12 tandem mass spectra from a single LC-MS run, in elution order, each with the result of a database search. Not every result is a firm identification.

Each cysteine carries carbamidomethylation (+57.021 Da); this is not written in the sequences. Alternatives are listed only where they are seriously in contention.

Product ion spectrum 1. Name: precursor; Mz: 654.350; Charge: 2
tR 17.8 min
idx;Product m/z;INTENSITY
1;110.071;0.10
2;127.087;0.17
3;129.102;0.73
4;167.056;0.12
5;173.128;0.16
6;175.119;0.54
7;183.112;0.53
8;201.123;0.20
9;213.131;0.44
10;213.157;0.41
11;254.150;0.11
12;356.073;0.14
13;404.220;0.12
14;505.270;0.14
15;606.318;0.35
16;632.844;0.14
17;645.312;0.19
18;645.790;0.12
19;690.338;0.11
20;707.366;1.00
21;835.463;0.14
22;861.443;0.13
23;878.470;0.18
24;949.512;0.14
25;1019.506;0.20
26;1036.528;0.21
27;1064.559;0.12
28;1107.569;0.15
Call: VTASAK(carb)TTTTQR
Probability correct: 90%
Lower-ranked matches: none in contention
Bond coverage: 9 of 11; Order taken from the database: V1-T2, T10-Q11
Peaks accounted for: 173.128 (a2) | 175.119 (y1) | 183.112 (b2-H2O) | 201.123 (b2) | 254.150 (b3-H2O) | 404.220 (y3) | 505.270 (y4) | 606.318 (y5) | 690.338 (y6-NH3) | 707.366 (y6) | 861.443 (y7-NH3) | 878.470 (y7) | 949.512 (y8) | 1019.506 (y9-NH3) | 1036.528 (y9) | 1107.569 (y10)

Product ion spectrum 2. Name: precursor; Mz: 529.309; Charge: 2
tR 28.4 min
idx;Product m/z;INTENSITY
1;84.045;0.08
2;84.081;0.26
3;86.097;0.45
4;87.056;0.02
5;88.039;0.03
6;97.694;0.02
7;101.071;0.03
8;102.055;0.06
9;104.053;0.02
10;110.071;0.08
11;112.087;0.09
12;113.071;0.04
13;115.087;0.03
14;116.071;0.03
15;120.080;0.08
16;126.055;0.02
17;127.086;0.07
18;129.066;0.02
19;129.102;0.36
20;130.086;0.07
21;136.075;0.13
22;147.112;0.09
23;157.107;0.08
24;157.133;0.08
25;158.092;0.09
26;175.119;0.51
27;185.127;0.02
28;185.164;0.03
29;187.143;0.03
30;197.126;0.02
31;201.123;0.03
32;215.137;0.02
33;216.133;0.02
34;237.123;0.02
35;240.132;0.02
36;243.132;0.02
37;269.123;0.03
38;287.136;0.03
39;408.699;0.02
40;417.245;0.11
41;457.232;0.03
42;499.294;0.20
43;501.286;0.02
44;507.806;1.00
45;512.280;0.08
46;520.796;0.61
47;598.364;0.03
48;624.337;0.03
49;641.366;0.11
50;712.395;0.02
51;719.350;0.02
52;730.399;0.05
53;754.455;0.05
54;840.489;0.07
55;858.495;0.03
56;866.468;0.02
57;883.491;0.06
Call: RK(carb)ALELER
Probability correct: 75%
Lower-ranked matches: (carb)-RKALELER (prob. 15%)
Too few site-determining ions to place the modification firmly.
Peaks accounted for for the leading candidate: 84.045 (immonium E-H2O) | 86.097 (immonium L/I) | 102.055 (immonium E) | 112.087 (immonium R-NH3) | 157.107 (y1-H2O) | 158.092 (y1-NH3) | 175.119 (y1) | 287.136 (y2-NH3) | 417.245 (y3) | 520.796 (precursor-NH3²⁺) | 624.337 (b5-NH3) | 641.366 (b5) | 712.395 (y6-H2O) | 730.399 (y6) | 754.455 (b6) | 866.468 (b7-NH3) | 883.491 (b7)

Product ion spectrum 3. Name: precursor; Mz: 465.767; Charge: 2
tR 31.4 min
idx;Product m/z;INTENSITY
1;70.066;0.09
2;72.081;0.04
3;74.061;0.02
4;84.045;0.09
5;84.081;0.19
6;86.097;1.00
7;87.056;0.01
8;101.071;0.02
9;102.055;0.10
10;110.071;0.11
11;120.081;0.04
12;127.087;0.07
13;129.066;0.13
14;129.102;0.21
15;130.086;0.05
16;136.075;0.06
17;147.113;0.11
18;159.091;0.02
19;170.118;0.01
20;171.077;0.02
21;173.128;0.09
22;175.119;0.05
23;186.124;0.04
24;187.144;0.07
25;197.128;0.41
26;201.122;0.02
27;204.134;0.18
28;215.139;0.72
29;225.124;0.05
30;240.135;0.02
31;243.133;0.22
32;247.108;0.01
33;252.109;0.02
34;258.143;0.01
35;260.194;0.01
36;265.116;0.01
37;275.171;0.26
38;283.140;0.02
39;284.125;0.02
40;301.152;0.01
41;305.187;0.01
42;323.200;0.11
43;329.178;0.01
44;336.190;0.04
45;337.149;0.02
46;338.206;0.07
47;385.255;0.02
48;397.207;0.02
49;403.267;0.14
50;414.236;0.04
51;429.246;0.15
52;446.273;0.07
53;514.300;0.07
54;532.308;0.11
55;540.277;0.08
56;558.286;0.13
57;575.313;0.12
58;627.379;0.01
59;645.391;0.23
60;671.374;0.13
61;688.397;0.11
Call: EILEK(carb)AGK
Probability correct: 80%
Lower-ranked matches: (carb)-EILEKAGK (prob. 5%)
Too few site-determining ions to place the modification firmly.
Peaks accounted for for the leading candidate: 84.045 (immonium E-H2O) | 84.081 (immonium K-NH3) | 86.097 (immonium L/I) | 101.071 (int. AG-CO) | 102.055 (a1) | 129.066 (int. AG) | 129.102 (y1-H2O) | 130.086 (y1-NH3) | 147.113 (y1) | 186.124 (y2-H2O) | 204.134 (y2) | 215.139 (a2) | 225.124 (b2-H2O) | 243.133 (b2) | 258.143 (y3-NH3) | 275.171 (y3) | 283.140 (int. EK(carb)-H2O) | 301.152 (int. EK(carb)) | 336.190 (y6-NH3²⁺) | 338.206 (b3-H2O) | 414.236 (int. LEK(carb)) | 429.246 (y4-NH3) | 446.273 (y4) | 558.286 (y5-NH3) | 575.313 (y5) | 671.374 (y6-NH3) | 688.397 (y6)

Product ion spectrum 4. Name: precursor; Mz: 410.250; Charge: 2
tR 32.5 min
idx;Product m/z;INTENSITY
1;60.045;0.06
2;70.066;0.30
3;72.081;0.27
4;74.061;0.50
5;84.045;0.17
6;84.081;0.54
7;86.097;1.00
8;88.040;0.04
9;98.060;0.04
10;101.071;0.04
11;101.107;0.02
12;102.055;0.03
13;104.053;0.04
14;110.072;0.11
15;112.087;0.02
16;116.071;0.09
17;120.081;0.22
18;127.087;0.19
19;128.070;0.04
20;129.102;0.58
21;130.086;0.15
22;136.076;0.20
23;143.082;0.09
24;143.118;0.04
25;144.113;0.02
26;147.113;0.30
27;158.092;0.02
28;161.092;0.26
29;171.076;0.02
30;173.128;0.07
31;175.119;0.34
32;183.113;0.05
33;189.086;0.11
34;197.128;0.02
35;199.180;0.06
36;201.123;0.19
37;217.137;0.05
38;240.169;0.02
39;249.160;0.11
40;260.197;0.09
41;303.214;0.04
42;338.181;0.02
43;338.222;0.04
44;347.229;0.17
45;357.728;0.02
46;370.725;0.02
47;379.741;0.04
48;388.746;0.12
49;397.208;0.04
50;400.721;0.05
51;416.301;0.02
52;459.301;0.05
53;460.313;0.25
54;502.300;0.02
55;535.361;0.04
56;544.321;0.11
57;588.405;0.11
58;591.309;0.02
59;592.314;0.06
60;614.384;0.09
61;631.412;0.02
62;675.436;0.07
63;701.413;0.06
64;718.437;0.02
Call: TSK(carb)LSLK
Probability correct: 90%
Lower-ranked matches: none in contention
Bond coverage: 6 of 6; Order taken from the database: none
Peaks accounted for: 60.045 (immonium S) | 74.061 (a1) | 84.081 (immonium K-NH3) | 86.097 (immonium L/I) | 101.107 (immonium K) | 129.102 (y1-H2O) | 130.086 (y1-NH3) | 147.113 (y1) | 161.092 (a2) | 171.076 (b2-H2O) | 189.086 (b2) | 260.197 (y2) | 347.229 (y3) | 460.313 (y4) | 614.384 (y5-NH3) | 631.412 (y5) | 701.413 (y6-NH3) | 718.437 (y6)

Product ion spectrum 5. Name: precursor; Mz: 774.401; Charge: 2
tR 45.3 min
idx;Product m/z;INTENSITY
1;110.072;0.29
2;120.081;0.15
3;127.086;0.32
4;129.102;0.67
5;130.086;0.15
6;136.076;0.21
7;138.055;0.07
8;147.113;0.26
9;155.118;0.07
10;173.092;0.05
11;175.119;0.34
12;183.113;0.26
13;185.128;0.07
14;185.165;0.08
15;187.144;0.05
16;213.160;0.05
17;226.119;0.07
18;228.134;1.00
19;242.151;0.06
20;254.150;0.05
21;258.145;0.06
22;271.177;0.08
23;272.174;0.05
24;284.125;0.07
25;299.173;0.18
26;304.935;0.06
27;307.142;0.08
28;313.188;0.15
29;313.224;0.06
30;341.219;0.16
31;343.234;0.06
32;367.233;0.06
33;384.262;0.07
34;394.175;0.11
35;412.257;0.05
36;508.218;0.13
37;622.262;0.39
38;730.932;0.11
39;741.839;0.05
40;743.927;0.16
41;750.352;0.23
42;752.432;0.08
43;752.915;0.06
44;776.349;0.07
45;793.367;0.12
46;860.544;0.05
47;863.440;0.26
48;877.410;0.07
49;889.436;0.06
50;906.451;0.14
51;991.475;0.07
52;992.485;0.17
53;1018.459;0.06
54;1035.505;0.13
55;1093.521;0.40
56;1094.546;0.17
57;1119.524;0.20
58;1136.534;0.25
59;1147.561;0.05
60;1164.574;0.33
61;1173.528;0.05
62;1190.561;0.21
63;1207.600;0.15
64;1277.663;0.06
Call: GAVLATELK(carb)NNSCK
Probability correct: 90%
Lower-ranked matches: none in contention
Bond coverage: 11 of 13; Order taken from the database: G1-V3
Peaks accounted for: 129.102 (y1-H2O) | 130.086 (y1-NH3) | 147.113 (y1) | 228.134 (b3) | 307.142 (y2) | 313.224 (a4) | 341.219 (b4) | 384.262 (a5) | 394.175 (y3) | 412.257 (b5) | 508.218 (y4) | 622.262 (y5) | 776.349 (y6-NH3) | 793.367 (y6) | 906.451 (y7) | 1018.459 (y8-NH3) | 1035.505 (y8) | 1119.524 (y9-NH3) | 1136.534 (y9) | 1190.561 (y10-NH3)

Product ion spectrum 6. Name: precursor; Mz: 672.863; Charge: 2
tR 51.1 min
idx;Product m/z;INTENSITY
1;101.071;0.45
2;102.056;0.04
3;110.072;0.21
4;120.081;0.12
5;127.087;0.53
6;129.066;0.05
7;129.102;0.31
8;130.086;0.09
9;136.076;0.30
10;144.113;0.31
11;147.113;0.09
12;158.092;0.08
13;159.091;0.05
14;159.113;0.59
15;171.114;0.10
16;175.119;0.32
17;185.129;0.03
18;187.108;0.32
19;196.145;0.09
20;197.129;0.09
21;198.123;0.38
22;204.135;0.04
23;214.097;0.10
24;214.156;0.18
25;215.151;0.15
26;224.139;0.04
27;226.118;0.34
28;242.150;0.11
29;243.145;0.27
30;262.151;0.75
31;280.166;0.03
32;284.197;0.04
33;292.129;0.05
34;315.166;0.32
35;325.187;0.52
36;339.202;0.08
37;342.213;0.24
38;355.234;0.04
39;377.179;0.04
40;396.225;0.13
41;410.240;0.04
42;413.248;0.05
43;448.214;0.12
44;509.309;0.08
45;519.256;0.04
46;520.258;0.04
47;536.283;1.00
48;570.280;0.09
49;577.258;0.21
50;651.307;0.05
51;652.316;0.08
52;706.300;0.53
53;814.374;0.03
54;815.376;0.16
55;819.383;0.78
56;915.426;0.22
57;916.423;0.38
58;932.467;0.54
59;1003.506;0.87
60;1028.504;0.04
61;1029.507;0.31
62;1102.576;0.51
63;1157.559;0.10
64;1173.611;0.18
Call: K(carb)AVALIEEADSR
Probability correct: 80%
Lower-ranked matches: (carb)-KAVALIEEADSR (prob. 10%)
Too few site-determining ions to place the modification firmly.
Peaks accounted for for the leading candidate: 102.056 (immonium E) | 144.113 (a1) | 158.092 (y1-NH3) | 171.114 (int. AV) | 175.119 (y1) | 185.129 (int. AL) | 215.151 (a2) | 226.118 (b2-NH3) | 242.150 (int. AVA) | 243.145 (b2) | 262.151 (y2) | 284.197 (int. VAL) | 325.187 (b3-NH3) | 342.213 (b3) | 355.234 (int. AVAL) | 377.179 (y3) | 396.225 (b4-NH3) | 413.248 (b4) | 448.214 (y4) | 509.309 (b5-NH3) | 577.258 (y5) | 706.300 (y6) | 819.383 (y7) | 932.467 (y8) | 1003.506 (y9) | 1102.576 (y10) | 1173.611 (y11)

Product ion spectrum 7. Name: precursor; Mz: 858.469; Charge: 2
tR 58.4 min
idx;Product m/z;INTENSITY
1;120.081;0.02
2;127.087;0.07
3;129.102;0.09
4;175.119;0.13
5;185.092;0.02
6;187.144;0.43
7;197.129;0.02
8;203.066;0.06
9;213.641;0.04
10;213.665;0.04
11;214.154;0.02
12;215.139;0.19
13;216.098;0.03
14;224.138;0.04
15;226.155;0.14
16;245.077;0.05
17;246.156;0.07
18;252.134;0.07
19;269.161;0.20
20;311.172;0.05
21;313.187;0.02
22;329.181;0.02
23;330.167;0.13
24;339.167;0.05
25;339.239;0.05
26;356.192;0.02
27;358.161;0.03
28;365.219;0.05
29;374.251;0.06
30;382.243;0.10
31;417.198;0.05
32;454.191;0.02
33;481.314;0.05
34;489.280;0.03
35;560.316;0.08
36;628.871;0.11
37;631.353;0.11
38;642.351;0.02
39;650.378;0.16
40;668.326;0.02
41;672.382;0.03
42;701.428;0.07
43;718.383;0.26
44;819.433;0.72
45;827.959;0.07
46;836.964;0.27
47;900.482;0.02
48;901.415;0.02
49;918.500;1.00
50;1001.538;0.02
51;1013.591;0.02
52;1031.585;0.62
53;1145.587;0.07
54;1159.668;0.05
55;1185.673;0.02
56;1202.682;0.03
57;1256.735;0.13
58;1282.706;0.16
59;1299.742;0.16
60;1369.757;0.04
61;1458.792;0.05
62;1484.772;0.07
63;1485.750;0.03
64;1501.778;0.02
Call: TLDSPK(carb)IVTSASNIAR
Probability correct: 90%
Lower-ranked matches: none in contention
Bond coverage: 12 of 15; Order taken from the database: T1-L2, S12-I14
Peaks accounted for: 175.119 (y1) | 185.092 (int. SP) | 187.144 (a2) | 197.129 (b2-H2O) | 203.066 (int. DS) | 215.139 (b2) | 246.156 (y2) | 269.161 (int. PK(carb)) | 330.167 (b3) | 356.192 (int. SPK(carb)) | 382.243 (int. PK(carb)I) | 417.198 (b4) | 481.314 (int. PK(carb)IV) | 560.316 (y5) | 631.353 (y6) | 650.378 (y12²⁺) | 668.326 (b6-NH3) | 718.383 (y7) | 819.433 (y8) | 900.482 (y9-H2O) | 918.500 (y9) | 1031.585 (y10) | 1202.682 (y11) | 1282.706 (y12-NH3) | 1299.742 (y12) | 1369.757 (y13-NH3) | 1484.772 (y14-NH3)

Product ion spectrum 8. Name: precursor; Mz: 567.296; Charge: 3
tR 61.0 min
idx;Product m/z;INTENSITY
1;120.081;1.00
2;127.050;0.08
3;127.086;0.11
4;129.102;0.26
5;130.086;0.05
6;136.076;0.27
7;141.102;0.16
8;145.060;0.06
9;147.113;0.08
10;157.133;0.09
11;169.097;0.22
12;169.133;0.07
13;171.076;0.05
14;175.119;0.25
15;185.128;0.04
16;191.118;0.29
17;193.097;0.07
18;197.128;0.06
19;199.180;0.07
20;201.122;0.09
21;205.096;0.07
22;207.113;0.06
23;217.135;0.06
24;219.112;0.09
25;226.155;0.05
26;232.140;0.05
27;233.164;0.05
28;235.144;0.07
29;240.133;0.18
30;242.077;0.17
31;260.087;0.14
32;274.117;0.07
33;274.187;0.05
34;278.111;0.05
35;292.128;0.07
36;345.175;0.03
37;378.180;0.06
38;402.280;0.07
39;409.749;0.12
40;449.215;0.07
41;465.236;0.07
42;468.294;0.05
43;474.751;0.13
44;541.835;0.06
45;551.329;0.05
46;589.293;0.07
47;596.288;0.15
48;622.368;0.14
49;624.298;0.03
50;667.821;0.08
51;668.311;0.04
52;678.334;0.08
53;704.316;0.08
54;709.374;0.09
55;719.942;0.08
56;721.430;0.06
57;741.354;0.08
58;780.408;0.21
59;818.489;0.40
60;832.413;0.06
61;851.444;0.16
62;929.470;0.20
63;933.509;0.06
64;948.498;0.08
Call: GSDLFGSTDPVAFTKR as its M+2 isotope
Probability correct: 90%
Lower-ranked matches: none in contention
Bond coverage: 8 of 15; Order taken from the database: G1-S2, L4-T8, F13-K15
Peaks accounted for: 120.081 (immonium F) | 127.050 (b2-H2O) | 145.060 (b2) | 175.119 (y1) | 242.077 (b3-H2O) | 260.087 (b3) | 274.117 (int. FGS-H2O) | 292.128 (int. FGS) | 409.749 (y7²⁺) | 551.329 (y4) | 622.368 (y5) | 721.430 (y6) | 818.489 (y7) | 933.509 (y8)

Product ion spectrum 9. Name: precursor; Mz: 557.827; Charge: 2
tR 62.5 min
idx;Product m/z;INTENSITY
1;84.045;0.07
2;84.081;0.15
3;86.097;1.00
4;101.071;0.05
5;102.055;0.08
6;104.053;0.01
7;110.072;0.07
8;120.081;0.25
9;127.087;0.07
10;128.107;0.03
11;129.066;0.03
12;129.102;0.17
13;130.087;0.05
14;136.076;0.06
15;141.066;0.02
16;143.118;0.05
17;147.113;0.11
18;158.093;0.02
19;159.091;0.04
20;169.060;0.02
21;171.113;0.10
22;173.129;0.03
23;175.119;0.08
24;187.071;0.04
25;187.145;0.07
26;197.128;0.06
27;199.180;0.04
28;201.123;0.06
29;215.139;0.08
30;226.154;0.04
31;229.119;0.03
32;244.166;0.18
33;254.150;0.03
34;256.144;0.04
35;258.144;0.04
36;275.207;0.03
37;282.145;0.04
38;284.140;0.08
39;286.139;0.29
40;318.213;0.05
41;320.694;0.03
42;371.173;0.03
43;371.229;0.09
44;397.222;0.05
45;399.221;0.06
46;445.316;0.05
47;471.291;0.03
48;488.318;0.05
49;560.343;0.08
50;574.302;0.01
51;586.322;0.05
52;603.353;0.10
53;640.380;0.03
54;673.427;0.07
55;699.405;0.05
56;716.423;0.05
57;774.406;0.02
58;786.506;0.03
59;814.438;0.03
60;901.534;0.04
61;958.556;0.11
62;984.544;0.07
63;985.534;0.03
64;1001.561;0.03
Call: IGDLIDGLK(carb)K
Probability correct: 90%
Lower-ranked matches: none in contention
Bond coverage: 7 of 9; Order taken from the database: I5-D6, G7-L8
Peaks accounted for: 84.081 (immonium K-NH3) | 86.097 (immonium L/I) | 129.102 (y1-H2O) | 130.087 (y1-NH3) | 143.118 (a2) | 147.113 (y1) | 171.113 (b2) | 201.123 (int. DL-CO) | 229.119 (int. DL) | 258.144 (a3) | 286.139 (b3) | 318.213 (y2) | 371.229 (a4) | 399.221 (b4) | 471.291 (y4-NH3) | 488.318 (y4) | 586.322 (y5-NH3) | 699.405 (y6-NH3) | 716.423 (y6) | 984.544 (y9-NH3) | 1001.561 (y9)

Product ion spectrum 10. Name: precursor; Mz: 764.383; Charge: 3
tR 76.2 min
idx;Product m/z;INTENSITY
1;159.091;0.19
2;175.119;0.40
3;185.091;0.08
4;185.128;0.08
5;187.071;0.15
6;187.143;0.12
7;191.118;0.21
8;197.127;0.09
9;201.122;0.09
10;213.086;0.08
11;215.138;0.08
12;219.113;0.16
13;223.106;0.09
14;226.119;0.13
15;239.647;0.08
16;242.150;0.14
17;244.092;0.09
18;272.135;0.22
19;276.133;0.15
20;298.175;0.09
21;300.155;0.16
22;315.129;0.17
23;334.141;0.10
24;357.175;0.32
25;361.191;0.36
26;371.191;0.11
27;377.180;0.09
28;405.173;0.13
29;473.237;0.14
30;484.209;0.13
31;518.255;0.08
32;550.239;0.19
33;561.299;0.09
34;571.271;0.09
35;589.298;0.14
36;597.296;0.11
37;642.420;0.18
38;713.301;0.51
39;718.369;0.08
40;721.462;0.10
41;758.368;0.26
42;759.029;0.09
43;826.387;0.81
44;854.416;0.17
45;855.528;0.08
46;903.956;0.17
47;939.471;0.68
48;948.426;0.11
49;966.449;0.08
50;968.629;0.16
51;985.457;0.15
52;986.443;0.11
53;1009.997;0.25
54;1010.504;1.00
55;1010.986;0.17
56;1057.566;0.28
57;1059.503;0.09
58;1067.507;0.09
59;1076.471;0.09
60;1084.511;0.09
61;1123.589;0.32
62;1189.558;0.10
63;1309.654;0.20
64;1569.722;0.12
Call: RDPDLWAMVLQEDNEFRR as its M+1 isotope
Probability correct: 90%
Lower-ranked matches: none in contention
Bond coverage: 10 of 17; Order taken from the database: P3-D4, W6-A7, L10-D13, N14-E15, F16-R17
Peaks accounted for: 159.091 (immonium W) | 175.119 (y1) | 239.647 (y3²⁺) | 272.135 (b2) | 361.191 (y5²⁺) | 371.191 (int. LQE) | 484.209 (b4) | 597.296 (b5) | 758.368 (precursor-NH3³⁺) | 854.416 (b7) | 903.956 (y14²⁺) | 948.426 (y7-NH3) | 985.457 (b8) | 1009.997 (y16²⁺) | 1010.504 (y16²⁺ M+1) | 1067.507 (y17²⁺) | 1076.471 (y8-NH3) | 1084.511 (b9) | 1189.558 (y9-NH3) | 1569.722 (b13)

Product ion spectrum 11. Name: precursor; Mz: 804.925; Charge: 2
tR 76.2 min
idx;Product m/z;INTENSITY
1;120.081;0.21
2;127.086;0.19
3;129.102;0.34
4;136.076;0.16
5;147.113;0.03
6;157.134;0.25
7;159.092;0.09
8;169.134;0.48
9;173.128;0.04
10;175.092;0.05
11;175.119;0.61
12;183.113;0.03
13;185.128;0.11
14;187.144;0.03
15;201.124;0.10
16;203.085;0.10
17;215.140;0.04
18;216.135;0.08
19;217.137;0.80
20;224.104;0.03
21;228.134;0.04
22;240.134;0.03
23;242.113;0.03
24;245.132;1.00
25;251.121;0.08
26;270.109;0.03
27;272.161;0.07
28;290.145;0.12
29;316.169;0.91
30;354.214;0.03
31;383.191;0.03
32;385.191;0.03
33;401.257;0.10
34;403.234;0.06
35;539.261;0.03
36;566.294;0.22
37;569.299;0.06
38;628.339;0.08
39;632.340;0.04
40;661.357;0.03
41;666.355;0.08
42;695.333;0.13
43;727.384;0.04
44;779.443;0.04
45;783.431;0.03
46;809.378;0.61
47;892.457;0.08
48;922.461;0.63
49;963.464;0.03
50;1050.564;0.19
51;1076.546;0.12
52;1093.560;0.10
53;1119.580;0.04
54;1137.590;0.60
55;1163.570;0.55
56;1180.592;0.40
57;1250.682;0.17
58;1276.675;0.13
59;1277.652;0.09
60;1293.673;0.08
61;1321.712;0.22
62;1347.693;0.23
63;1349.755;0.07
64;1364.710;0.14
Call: IMAISK(carb)INEYIDR
Probability correct: 85%
Lower-ranked matches: none in contention
Bond coverage: 11 of 12; Order taken from the database: I1-M2
Peaks accounted for: 136.076 (immonium Y) | 157.134 (int. AI-CO) | 173.128 (int. IS-CO) | 175.092 (int. MA-CO) | 175.119 (y1) | 183.113 (int. IS-H2O) | 185.128 (int. AI) | 201.124 (int. IS) | 203.085 (int. MA) | 217.137 (a2) | 228.134 (int. IN) | 245.132 (b2) | 272.161 (int. AIS) | 290.145 (y2) | 316.169 (b3) | 403.234 (y3) | 566.294 (y4) | 695.333 (y5) | 809.378 (y6) | 922.461 (y7) | 1076.546 (y8-NH3) | 1093.560 (y8) | 1163.570 (y9-NH3) | 1180.592 (y9) | 1293.673 (y10) | 1347.693 (y11-NH3) | 1364.710 (y11)

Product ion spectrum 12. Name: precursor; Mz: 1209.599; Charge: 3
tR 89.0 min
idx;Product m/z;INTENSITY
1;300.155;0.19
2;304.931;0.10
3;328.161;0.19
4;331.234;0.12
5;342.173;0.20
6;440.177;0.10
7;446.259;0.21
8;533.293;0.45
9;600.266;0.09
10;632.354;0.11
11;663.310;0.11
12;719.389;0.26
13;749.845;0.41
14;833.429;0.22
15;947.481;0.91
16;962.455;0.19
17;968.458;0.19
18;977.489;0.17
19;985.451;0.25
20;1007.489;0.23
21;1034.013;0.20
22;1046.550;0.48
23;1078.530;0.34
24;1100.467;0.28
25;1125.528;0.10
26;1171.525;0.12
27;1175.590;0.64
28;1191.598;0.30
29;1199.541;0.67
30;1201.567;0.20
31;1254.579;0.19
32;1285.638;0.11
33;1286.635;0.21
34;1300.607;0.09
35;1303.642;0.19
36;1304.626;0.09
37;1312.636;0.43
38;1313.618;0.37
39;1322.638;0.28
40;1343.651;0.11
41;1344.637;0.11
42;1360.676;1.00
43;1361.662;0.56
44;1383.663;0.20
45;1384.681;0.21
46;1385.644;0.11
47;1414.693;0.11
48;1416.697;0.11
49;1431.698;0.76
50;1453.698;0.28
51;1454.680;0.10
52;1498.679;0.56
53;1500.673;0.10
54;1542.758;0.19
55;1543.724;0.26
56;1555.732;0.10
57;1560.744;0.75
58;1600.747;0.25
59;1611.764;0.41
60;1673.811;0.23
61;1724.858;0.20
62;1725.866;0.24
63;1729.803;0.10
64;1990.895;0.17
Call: LMEYPRD(-h2o)VDVIADLLNNIEAGQEVNNSVSDLAK
Probability correct: 40%
Lower-ranked matches: LMEYPRDVD(-h2o)VIADLLNNIEAGQEVNNSVSDLAK (prob. 30%); LME(-h2o)YPRDVDVIADLLNNIEAGQEVNNSVSDLAK (prob. 10%)
Too few site-determining ions to place the modification firmly.
Peaks accounted for for the leading candidate: 300.155 (int. IAD) | 328.161 (int. VNN) | 331.234 (y3) | 342.173 (int. LNN) | 446.259 (y4) | 533.293 (y5) | 632.354 (y6) | 719.389 (y7) | 833.429 (y8) | 947.481 (y9) | 968.458 (b8-H2O) | 977.489 (b17²⁺) | 1034.013 (b18²⁺) | 1046.550 (y10) | 1175.590 (y11) | 1285.638 (y12-H2O) | 1286.635 (y12-NH3) | 1303.642 (y12) | 1312.636 (y25-NH3²⁺) | 1343.651 (y13-NH3) | 1360.676 (y13) | 1384.681 (b12) | 1414.693 (y14-NH3) | 1431.698 (y14) | 1542.758 (y15-H2O) | 1543.724 (y15-NH3) | 1560.744 (y15) | 1673.811 (y16) | 1725.866 (b15)

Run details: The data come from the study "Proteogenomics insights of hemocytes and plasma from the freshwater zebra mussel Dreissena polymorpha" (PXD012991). The analysed material came from Dreissena polymorpha. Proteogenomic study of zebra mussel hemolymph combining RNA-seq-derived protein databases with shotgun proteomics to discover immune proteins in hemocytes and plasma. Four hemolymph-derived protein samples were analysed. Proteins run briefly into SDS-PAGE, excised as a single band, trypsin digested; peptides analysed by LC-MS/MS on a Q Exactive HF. Enzyme used for proteolysis: trypsin.